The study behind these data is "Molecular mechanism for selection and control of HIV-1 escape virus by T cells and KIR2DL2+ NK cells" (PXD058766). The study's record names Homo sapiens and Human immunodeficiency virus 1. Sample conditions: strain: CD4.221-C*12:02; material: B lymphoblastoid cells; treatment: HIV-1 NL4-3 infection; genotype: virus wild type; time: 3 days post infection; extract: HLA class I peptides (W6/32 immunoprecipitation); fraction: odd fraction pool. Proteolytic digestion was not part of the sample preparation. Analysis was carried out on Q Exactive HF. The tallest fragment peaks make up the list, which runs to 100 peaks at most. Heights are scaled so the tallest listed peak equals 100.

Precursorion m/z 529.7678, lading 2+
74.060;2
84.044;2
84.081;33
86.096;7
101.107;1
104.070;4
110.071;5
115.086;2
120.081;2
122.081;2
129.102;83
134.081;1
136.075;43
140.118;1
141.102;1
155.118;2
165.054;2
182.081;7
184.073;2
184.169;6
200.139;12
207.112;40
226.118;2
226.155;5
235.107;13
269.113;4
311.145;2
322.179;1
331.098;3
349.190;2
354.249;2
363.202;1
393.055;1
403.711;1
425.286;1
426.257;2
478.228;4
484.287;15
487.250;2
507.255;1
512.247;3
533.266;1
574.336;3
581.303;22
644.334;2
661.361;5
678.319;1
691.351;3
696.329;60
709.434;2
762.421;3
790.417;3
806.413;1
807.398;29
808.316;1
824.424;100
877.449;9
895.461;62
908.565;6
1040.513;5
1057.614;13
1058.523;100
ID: YAKDGRVSY
ID confidence: 0.99
Precursor mass error: +1.7 ppm | Protein: DNA-directed RNA polymerase, mitochondrial (POLRMT, O00411) | Organism: Homo sapiens | Order not shown by the fragments: G5-R6
Peak labels: y1 (182.08), y2 (269.11), y5 (581.30), y6 (696.33), y7 (824.42), y8 (895.46), b2 (235.11), b3 (363.20), b4 (478.23), b6 (691.35), b7 (790.42), b8 (877.45), y4-NH3 (507.26), y6-H2O (678.32), y7-H2O (806.41), y7-NH3 (807.40), y7-H2O++ (403.71), a2 (207.11), a7 (762.42), parent (1058.52), int AK (200.14), immonium K-NH3 (84.08), immonium K (101.11), immonium Y (136.08)